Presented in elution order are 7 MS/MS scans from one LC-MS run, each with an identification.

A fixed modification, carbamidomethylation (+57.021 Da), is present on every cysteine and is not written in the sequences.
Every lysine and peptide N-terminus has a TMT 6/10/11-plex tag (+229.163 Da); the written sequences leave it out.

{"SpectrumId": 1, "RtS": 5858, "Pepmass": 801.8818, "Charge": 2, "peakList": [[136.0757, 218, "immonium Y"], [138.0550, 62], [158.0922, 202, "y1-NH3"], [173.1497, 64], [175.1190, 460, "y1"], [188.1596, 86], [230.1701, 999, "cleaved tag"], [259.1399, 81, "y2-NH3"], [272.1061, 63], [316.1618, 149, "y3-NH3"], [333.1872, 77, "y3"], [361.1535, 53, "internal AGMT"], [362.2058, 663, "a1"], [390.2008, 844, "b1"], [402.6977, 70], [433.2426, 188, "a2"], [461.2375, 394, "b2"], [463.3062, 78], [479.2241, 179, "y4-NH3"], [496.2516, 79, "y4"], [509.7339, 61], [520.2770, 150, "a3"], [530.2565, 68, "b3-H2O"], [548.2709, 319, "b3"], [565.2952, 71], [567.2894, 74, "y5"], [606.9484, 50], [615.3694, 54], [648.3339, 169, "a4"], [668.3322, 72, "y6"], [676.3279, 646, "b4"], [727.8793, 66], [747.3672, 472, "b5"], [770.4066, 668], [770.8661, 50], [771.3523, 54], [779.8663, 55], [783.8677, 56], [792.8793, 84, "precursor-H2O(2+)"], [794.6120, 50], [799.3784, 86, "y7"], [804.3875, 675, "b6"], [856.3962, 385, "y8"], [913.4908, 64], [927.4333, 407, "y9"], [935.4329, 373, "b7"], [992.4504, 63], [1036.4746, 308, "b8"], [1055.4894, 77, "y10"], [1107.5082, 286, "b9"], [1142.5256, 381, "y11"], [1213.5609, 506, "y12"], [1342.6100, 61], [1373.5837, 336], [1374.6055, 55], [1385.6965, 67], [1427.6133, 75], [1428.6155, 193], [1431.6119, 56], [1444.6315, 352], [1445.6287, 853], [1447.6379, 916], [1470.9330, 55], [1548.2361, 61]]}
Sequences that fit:
* CASQAGMTAYGTR (99%)
Monoisotopic mass: 1601.7493 Da; Precursor mass error: -0.2 ppm; Bonds covered: 11 of 12; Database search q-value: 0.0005; Observed mass: 1601.749 Da

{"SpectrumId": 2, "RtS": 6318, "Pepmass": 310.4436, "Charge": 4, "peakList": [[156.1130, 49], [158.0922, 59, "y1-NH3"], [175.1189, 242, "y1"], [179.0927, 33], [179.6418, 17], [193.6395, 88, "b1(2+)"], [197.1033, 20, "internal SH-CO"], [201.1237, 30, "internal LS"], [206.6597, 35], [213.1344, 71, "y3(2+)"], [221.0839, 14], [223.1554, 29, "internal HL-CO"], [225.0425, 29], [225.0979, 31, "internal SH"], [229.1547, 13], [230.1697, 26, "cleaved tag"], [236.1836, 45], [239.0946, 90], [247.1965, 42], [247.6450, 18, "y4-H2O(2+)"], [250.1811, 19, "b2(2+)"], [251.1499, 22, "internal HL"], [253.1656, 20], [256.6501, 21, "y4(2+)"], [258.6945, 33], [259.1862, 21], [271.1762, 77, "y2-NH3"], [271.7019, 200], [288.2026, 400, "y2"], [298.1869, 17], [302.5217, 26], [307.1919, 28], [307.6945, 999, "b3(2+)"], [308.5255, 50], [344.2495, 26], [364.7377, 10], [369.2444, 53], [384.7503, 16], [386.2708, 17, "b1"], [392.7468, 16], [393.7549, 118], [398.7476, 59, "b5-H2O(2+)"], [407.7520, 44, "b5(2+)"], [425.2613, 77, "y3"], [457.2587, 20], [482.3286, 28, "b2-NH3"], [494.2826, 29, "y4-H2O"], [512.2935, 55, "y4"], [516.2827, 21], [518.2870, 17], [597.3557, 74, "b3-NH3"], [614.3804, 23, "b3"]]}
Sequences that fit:
* RLDLSHLR (99%)
Monoisotopic mass: 1237.7458 Da; Precursor mass error: -0.4 ppm; Bonds covered: 7 of 7; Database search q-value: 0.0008; Observed mass: 1237.745 Da

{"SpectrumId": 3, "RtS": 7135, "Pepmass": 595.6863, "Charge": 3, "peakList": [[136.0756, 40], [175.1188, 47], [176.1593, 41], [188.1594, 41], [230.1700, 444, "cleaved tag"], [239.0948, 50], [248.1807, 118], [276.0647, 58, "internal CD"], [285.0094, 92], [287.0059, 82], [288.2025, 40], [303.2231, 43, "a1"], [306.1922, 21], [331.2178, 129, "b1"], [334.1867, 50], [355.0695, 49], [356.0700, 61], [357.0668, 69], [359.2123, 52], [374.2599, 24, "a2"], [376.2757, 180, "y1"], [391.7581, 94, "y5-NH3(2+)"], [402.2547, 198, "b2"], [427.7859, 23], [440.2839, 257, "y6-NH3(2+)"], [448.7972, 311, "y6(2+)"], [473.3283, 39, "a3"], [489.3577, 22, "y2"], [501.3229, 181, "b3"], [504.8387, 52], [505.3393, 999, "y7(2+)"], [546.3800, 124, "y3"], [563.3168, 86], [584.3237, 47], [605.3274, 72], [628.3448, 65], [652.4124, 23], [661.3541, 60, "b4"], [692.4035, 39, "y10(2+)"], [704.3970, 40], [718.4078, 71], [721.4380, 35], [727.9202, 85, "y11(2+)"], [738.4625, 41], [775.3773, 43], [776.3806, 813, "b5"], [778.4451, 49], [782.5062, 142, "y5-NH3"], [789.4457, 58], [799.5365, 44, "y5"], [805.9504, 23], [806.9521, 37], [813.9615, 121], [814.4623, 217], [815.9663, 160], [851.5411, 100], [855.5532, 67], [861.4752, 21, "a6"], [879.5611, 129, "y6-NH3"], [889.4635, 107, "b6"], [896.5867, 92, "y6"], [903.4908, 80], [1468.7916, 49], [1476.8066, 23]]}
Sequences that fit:
* TAVCDIPPRGLK (99%)
Monoisotopic mass: 1784.0384 Da; Precursor mass error: -0.8 ppm; Bonds covered: 10 of 11; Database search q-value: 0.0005; Observed mass: 1784.037 Da

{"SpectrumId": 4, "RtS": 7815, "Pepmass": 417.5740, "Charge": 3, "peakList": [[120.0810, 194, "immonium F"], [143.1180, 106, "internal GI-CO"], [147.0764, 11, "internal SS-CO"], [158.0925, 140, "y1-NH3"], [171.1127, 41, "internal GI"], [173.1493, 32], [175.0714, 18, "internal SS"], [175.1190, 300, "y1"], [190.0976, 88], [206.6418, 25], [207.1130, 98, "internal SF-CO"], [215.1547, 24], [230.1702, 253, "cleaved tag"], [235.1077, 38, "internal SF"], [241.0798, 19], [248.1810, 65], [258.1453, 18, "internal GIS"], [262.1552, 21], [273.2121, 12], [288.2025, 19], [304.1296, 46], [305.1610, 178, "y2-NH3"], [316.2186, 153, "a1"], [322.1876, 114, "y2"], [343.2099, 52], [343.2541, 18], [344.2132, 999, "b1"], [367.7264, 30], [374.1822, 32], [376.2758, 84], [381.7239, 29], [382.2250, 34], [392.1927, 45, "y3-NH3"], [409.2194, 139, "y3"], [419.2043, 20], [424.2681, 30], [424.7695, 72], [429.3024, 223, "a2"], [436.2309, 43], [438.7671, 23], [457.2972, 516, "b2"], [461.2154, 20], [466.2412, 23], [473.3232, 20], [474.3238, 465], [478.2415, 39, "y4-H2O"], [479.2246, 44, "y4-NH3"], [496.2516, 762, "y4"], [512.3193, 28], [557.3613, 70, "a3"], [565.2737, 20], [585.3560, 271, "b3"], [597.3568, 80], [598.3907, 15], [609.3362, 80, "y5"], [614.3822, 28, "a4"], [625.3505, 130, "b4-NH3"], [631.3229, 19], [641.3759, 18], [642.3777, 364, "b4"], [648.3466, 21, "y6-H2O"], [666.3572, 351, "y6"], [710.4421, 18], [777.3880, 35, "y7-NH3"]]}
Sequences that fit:
* NLQGISSFR (99%)
Monoisotopic mass: 1249.6982 Da; Precursor mass error: +1.6 ppm; Bonds covered: 8 of 8; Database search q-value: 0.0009; Observed mass: 1249.700 Da

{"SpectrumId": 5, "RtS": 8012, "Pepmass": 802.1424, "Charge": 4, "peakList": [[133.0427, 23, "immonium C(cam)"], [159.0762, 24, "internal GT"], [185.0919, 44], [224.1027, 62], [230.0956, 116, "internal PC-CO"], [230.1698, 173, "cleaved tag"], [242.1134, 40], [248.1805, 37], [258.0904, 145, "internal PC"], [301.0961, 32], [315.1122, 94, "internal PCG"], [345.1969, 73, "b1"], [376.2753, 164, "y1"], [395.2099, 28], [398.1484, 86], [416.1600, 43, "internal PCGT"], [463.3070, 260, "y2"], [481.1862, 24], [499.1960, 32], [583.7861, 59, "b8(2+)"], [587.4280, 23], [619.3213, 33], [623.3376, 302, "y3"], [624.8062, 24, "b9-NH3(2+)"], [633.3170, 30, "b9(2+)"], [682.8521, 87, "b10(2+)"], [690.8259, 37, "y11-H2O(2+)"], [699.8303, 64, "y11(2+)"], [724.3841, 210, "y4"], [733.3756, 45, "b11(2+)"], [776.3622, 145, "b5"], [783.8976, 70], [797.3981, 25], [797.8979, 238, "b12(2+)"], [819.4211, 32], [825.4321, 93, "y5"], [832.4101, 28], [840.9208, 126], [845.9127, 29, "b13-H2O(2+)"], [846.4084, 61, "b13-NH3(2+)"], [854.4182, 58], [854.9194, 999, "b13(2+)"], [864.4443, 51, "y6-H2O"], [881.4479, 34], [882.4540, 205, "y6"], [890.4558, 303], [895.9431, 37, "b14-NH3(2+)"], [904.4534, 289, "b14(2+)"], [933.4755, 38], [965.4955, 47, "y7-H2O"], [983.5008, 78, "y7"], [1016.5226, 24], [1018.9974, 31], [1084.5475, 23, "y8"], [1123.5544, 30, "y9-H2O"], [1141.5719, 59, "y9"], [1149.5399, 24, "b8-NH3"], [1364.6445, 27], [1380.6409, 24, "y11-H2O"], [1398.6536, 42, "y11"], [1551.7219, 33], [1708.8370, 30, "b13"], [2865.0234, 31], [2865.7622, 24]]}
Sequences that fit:
* DSTQDSFRVVTENVPCGTTGTTCSK (99%)
Monoisotopic mass: 3204.5433 Da; Precursor mass error: -0.9 ppm; Bonds covered: 18 of 24; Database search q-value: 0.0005; Observed mass: 3204.540 Da

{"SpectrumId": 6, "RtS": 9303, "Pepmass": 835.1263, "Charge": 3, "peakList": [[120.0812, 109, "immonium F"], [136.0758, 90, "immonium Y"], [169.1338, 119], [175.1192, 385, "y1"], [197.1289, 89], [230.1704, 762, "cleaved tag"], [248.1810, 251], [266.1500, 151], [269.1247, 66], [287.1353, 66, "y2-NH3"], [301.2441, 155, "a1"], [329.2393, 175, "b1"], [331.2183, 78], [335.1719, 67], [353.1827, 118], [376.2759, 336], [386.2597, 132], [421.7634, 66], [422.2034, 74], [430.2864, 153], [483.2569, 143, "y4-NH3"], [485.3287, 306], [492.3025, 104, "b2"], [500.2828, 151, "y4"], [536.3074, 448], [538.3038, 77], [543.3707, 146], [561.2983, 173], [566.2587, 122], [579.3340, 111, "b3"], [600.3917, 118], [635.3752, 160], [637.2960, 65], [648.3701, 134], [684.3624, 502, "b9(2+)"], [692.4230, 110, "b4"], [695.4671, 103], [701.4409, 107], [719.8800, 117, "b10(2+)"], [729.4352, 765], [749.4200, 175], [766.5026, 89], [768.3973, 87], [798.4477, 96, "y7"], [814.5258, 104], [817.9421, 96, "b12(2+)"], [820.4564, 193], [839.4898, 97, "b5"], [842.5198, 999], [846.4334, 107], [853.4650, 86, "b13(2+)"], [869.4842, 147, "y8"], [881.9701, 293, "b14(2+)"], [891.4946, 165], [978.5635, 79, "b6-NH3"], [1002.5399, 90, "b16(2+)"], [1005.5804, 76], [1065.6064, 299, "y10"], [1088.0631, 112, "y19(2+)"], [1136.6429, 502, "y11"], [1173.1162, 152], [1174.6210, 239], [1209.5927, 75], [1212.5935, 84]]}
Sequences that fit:
* VYSLFREQDAPVAGLQPVER (90%)
Monoisotopic mass: 2502.3434 Da; Precursor mass error: +5.5 ppm; Bonds covered: 12 of 19; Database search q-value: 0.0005; Observed mass: 2502.357 Da

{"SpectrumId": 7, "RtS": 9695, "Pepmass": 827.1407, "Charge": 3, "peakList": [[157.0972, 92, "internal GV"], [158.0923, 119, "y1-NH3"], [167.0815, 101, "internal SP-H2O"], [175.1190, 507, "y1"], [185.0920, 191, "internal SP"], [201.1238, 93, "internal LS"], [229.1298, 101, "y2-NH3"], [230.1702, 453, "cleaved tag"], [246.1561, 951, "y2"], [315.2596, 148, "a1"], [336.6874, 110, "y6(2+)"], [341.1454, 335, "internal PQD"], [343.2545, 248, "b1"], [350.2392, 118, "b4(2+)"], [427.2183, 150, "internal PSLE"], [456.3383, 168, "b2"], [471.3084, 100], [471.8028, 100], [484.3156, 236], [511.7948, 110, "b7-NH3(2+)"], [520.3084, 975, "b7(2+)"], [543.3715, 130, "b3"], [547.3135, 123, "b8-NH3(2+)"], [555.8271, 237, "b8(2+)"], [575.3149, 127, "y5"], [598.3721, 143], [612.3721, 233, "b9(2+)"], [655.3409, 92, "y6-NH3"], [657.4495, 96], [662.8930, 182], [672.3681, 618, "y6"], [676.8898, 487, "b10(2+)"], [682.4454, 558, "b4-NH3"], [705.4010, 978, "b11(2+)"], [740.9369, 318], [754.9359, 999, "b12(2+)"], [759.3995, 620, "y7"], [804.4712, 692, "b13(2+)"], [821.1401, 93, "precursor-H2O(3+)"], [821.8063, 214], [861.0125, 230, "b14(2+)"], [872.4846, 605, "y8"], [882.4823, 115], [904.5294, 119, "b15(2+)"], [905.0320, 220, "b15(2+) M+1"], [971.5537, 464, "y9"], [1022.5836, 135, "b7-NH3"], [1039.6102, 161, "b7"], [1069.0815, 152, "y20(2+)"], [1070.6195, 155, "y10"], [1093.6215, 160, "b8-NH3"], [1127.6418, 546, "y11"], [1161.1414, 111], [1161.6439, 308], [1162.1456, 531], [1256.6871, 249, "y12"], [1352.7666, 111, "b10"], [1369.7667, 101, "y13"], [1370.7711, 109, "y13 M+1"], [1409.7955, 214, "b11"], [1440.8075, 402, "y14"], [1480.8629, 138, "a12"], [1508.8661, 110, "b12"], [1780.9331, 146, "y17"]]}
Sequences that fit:
* LLSRPQDALEGVVLSPSLEAR (99%)
Monoisotopic mass: 2478.4009 Da; Precursor mass error: -0.2 ppm; Bonds covered: 16 of 20; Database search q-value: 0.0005; Observed mass: 2478.400 Da

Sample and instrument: The sample material stems from Homo sapiens. The sample: material: lung tissue; clinical group: never-smoker lung adenocarcinoma without EGFR or ALK alteration; extract: tryptic peptides, high-pH reversed-phase fraction, global proteome; fraction: 7. Peptides were produced with trypsin as the protease. Measured on Q Exactive (HCD).